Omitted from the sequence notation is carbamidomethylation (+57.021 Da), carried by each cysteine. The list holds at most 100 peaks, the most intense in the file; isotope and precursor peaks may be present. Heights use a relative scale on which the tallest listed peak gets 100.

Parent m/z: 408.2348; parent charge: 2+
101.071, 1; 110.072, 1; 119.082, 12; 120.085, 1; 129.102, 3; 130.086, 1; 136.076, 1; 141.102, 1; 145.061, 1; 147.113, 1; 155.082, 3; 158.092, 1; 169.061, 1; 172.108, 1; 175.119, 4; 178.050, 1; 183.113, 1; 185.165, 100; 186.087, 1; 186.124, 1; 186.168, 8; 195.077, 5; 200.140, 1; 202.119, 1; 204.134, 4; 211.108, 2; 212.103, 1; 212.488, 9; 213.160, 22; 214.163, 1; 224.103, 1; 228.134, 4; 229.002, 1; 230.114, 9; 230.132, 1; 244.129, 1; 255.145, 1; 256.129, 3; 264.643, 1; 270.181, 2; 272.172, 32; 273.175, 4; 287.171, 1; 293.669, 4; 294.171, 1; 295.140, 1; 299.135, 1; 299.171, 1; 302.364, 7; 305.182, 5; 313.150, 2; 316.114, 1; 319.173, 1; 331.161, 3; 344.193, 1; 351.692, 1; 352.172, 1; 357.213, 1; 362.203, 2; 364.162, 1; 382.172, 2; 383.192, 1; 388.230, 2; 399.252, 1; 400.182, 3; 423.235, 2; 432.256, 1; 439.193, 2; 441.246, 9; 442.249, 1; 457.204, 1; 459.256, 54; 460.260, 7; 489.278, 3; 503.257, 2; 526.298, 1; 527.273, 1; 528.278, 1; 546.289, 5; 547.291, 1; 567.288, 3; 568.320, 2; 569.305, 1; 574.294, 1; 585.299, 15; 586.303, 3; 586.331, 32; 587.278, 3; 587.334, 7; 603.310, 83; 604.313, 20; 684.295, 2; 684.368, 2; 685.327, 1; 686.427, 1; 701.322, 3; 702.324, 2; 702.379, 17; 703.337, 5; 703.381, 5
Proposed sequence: LVGSPGTGK
Confidence: 99%
Molecular formula: C35H62N10O12 | Share of listed intensity explained: 67% | Protein: ATP-dependent zinc metalloprotease FtsH (ftsH, A0AAN5T7W4) | Species: Legionella pneumophila | Precursor neutral mass: 814.455 Da | Peptide ends: one end was not made by the enzyme
What each peak is: 147.113 [y1], 204.134 [y2], 305.182 [y3], 362.203 [y4], 459.256 [y5], 230.132 [y5++], 546.289 [y6], 603.310 [y7], 702.379 [y8], 351.692 [y8++], 213.160 [b2], 270.181 [b3], 357.213 [b4], 129.102 [y1-H2O], 130.086 [y1-NH3], 186.124 [y2-H2O], 287.171 [y3-H2O], 344.193 [y4-H2O], 441.246 [y5-H2O], 528.278 [y6-H2O], 264.643 [y6-H2O++], 585.299 [y7-H2O], 684.368 [y8-H2O], 185.165 [a2], 145.061 [internal GS], 155.082 [internal PG], 244.129 [internal VGS], 256.129 [internal PGT], 299.135 [internal GSPG], 313.150 [internal PGTG], 186.168 [a2 13C], 214.163 [b2 13C], 442.249 [y5-H2O 13C], 460.260 [y5 13C], 547.291 [y6 13C], 586.303 [y7-H2O 13C], 604.313 [y7 13C], 703.381 [y8 13C]

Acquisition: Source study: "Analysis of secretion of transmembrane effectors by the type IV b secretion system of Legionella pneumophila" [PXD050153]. Sampled organism(s): Legionella pneumophila. Enzyme: trypsin. The mass spectrometer used was Q Exactive, with HCD as the fragmentation method.